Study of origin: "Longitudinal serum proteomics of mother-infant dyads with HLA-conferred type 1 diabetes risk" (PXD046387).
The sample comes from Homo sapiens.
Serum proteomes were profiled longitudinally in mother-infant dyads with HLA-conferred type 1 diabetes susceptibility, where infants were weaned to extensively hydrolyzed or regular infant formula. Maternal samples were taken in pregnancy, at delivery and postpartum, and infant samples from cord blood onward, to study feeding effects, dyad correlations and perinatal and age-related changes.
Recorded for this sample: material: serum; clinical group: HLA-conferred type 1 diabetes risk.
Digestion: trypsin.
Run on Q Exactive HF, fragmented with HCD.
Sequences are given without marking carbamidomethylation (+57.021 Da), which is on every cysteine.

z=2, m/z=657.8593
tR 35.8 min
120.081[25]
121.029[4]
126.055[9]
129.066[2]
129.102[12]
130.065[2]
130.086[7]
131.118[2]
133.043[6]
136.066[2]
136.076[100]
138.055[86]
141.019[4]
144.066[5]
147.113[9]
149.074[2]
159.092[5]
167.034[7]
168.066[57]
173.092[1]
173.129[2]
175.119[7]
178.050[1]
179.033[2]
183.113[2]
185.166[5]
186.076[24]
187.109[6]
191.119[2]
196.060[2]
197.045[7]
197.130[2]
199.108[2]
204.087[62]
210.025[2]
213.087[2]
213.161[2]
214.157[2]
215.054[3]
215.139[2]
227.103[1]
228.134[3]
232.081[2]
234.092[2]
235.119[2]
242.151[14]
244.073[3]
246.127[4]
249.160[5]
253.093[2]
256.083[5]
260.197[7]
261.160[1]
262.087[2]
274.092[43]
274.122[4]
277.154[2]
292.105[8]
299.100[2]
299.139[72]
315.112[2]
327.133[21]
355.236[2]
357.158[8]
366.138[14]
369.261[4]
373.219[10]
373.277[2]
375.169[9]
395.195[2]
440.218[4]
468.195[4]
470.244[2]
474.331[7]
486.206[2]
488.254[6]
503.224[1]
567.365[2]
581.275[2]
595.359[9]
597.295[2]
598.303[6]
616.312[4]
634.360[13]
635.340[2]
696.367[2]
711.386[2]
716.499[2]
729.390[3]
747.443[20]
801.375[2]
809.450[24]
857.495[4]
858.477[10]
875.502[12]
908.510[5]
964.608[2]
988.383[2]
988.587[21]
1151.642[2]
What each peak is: 147.11 -> y1 +K; 260.20 -> y2 +L; 373.28 -> y3 +L; 474.33 -> y4 +T; 634.36 -> y5 +C; 747.44 -> y6 +I; 875.50 -> y7 +Q; 988.59 -> y8 +L; 1151.64 -> y9 +Y; 327.13 -> b2 +YY; 440.22 -> b3 +L; 129.10 -> y1-H2O; 130.09 -> y1-NH3; 857.50 -> y7-H2O; 858.48 -> y7-NH3; 299.14 -> a2; 355.24 -> internal-LQI; 357.16 -> internal-ICT-H2O; 375.17 -> internal-ICT; 488.25 -> internal-ICTL; 503.22 -> internal-QICT; 133.04 -> imm C(cam); 136.08 -> imm Y
Best hit: YYLQICTLLK - near certain
Elemental formula: C62H99N13O16S
Matched intensity: 39%
Backbone bonds with an ion: 9 of 9
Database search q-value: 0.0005
Taxon: Homo sapiens
Residues whose order the peaks leave open: none